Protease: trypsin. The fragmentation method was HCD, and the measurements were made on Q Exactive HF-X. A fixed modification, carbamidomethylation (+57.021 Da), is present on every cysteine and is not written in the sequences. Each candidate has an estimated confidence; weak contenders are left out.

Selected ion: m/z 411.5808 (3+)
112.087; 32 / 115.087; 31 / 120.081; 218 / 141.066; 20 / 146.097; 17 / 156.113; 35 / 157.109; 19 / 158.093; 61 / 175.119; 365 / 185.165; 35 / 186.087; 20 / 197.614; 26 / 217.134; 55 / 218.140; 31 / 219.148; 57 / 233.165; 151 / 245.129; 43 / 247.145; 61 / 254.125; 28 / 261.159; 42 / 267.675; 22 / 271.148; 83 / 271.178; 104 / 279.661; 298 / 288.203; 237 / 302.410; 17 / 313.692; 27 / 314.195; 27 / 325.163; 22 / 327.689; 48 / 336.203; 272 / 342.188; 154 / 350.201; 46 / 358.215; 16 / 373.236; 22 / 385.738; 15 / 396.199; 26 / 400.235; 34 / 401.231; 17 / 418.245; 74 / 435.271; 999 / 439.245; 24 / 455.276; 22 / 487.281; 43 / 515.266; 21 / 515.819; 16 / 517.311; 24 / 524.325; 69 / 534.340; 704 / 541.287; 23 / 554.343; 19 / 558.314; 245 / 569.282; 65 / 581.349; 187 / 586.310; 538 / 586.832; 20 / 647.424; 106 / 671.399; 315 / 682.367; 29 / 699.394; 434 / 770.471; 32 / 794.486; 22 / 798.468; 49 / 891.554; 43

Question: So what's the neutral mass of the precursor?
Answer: The neutral mass is 1231.721 Da, from (m/z − 1.00728) × 3.

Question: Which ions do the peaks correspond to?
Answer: immonium R-NH3 (112.087); immonium F (120.081); y1-H2O (157.109); a2 (158.093); y1 (175.119); b2 (186.087); internal PF-CO (217.134); y3²⁺ (218.140); internal VF-CO (219.148); internal FL-CO (233.165); internal PF (245.129); internal VF (247.145); internal FL (261.159); y4²⁺ (267.675); y2-NH3 (271.178); y2 (288.203); a3 (314.195); b3-NH3 (325.163); b3 (342.188); b6²⁺ (350.201); internal PFL (358.215); internal RPF (401.231); y3-NH3 (418.245); y3 (435.271); b4 (439.245); y8-NH3²⁺ (515.819); y4-NH3 (517.311); y8²⁺ (524.325); y4 (534.340); a5 (558.314); b5-NH3 (569.282); y9²⁺ (581.349); b5 (586.310); y5 (647.424); a6 (671.399); b6-NH3 (682.367); b6 (699.394); a7 (770.471); y6 (794.486); b7 (798.468)

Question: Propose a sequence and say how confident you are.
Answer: ANRPFLVFIR
Estimated probability: 99%

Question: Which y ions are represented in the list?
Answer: y1, y2, y3, y4, y5, y6, y8 and y9.

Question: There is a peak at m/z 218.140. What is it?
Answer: What appears at m/z 218.140 is y3²⁺, namely the last 3 residues (FIR), charge 2+.